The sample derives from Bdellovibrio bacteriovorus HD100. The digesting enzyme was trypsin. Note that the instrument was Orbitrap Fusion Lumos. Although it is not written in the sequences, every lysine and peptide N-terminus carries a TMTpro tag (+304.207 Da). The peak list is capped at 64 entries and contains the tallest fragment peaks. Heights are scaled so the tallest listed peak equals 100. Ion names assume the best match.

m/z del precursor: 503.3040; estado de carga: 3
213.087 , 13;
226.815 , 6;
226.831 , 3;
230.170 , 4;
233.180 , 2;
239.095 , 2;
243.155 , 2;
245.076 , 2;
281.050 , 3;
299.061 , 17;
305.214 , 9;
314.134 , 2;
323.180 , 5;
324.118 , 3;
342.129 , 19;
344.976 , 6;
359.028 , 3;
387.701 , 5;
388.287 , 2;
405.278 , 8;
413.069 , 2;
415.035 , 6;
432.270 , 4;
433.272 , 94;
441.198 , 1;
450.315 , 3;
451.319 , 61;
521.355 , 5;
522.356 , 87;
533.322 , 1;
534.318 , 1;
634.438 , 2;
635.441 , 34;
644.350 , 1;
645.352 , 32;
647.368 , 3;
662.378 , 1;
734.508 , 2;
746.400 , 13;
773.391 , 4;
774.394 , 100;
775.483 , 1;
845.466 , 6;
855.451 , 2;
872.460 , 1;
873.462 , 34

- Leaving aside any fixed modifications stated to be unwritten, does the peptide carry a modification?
  None.

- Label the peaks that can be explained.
  y1 +K 451.32, y2 +A 522.36, y3 +L 635.44, y4 +V 734.51, b1 +Q 433.27, b3 +PD 645.35, b4 +E 774.39, b5 +V 873.46, b5-H2O 855.45, a1 405.28, a4 746.40, a5 845.47, int PD 213.09, int DE 245.08, int PDE-H2O 324.12, int PDE 342.13, int PDEV 441.20, whole tag 305.21

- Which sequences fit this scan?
  QPDEVLAK (prob. 0.99)

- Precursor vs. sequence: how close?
  Referenced to the computed m/z of 503.3040, the error is -0.1 ppm.

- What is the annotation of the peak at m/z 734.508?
  The ion y4 accounts for m/z 734.508: the last 4 residues (VLAK), charge 1+.